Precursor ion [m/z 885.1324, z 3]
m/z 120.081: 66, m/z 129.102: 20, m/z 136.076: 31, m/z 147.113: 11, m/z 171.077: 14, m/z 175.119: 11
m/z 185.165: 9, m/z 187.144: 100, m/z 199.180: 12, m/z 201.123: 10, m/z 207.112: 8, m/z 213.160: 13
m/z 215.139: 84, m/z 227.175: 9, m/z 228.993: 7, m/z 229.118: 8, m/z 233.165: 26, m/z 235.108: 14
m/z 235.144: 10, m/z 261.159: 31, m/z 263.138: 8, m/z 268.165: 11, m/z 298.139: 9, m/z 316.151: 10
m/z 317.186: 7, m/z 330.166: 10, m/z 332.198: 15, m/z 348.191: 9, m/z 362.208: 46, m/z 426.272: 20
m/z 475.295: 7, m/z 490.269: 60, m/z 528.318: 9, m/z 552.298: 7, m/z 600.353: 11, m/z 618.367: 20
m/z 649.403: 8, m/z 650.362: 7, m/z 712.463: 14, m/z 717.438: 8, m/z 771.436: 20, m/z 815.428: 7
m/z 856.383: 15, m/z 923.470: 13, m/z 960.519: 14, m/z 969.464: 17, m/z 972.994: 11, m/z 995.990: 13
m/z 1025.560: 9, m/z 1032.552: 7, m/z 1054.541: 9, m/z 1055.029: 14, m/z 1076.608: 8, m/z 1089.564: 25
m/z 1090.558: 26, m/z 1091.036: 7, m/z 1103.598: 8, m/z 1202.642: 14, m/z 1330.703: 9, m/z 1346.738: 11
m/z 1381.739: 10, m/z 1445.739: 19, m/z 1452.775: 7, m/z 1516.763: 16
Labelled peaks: 147.113 (y1); 490.269 (y4); 618.367 (y5); 717.438 (y6); 960.519 (y8); 1089.564 (y9); 1202.642 (y10); 1330.703 (y11); 1445.739 (y12); 1516.763 (y13); 815.428 (y14++); 923.470 (y16++); 972.994 (y17++); 1054.541 (y18++); 215.139 (b2); 362.208 (b3); 475.295 (b4); 129.102 (y1-H2O); 426.272 (y4-CH4SO); 1025.560 (y9-CH4SO); 1381.739 (y12-CH4SO); 1452.775 (y13-CH4SO); 528.318 (b5-H2O); 187.144 (a2); 201.123 (internal VT); 207.112 (internal AY-CO); 229.118 (internal DL); 233.165 (internal LF-CO); 235.108 (internal AY); 235.144 (internal YV-CO); 261.159 (internal LF); 263.138 (internal YV); 298.139 (internal VTD-H2O); 316.151 (internal VTD); 330.166 (internal TDL); 332.198 (internal FLA); 348.191 (internal LAY); 120.081 (immonium F); 136.076 (immonium Y); 1090.558 (y9 isotope)
Peptide matches:
1. TLFLAYVTDLADQIENEVKPM[Oxidation]VK (0.99)
Modified residues: oxidation on M21
Formula: C120H193N27O38S
Calculated monoisotopic mass: 2652.3721 Da
Explained intensity: 76%
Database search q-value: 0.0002
Neutral mass: 2652.375 Da
Residues whose order the peaks leave open: T1-L2, T8-D9, N16-E17, P20-V22

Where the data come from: Conditions of this sample: organism: Metallosphaera javensis and Candidatus Micrarchaeota ARM-1; material: whole cells; treatment: co-culture with symbiont ARM-1. Protease for the digest: trypsin. Measured on Orbitrap Exploris 480 (HCD).